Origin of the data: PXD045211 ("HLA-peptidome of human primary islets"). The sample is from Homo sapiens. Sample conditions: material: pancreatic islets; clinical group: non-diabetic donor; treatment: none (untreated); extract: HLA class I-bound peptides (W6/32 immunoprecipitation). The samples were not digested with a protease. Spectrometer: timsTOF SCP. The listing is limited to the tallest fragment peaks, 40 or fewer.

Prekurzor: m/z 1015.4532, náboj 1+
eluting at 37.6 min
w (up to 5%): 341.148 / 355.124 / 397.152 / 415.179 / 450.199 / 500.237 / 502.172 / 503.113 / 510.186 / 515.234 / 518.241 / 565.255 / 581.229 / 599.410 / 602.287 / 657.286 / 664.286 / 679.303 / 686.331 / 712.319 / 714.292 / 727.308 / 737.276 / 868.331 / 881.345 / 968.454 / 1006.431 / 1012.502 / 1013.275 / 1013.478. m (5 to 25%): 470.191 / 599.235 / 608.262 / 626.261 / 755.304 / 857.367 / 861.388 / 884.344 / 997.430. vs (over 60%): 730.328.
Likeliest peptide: GPMPDQEEL
Match confidence: 99%
Not ruled out: nothing close
Molecular formula: C42H66N10O17S | Error: +12.9 ppm | Share of listed intensity explained: 73% | Backbone bonds with an ion: 5 of 8 | Species: Homo sapiens
Assignments: 730.328 -> y6, 755.304 -> b7, 599.235 -> int(PDQEE), 884.344 -> b8, 626.261 -> b6, 997.430 -> parent-H2O, 470.191 -> int(PDQE), 712.319 -> y6-H2O, 341.148 -> int(PDQ), 518.241 -> y4, 502.172 -> int(DQEE), 727.308 -> a7, 500.237 -> y4-H2O